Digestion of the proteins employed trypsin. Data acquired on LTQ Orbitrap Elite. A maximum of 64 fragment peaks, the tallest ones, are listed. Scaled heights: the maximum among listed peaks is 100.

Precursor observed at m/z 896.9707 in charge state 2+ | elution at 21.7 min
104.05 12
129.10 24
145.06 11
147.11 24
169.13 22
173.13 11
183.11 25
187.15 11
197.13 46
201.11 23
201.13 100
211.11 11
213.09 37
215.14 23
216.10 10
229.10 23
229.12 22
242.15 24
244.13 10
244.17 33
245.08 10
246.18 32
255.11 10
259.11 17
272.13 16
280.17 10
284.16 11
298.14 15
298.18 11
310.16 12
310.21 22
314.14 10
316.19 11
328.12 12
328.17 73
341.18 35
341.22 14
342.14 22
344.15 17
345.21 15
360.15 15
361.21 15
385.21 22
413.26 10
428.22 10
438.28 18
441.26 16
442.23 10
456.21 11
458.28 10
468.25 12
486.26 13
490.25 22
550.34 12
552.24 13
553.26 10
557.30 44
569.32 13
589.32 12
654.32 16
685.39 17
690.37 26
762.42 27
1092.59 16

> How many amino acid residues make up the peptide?
The peptide has 17 residues.

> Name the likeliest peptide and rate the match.
EVSGNTLTSTITVEDVK (0.99)

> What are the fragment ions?
129.10 → y1-H2O
147.11 → y1
201.13 → a2
211.11 → b2-H2O
229.12 → b2
244.13 → int. VSG
246.18 → y2
259.11 → int. SGN
298.14 → b3-H2O
298.18 → int. TLT-H2O
316.19 → int. TLT
344.15 → int. VED
360.15 → int. SGNT
361.21 → y3
490.25 → y4
589.32 → y5
690.37 → y6
1092.59 → y10

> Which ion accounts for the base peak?
The ion a2 gives the peak at m/z 201.13; it corresponds to the first 2 residues (EV), charge 1+, minus CO.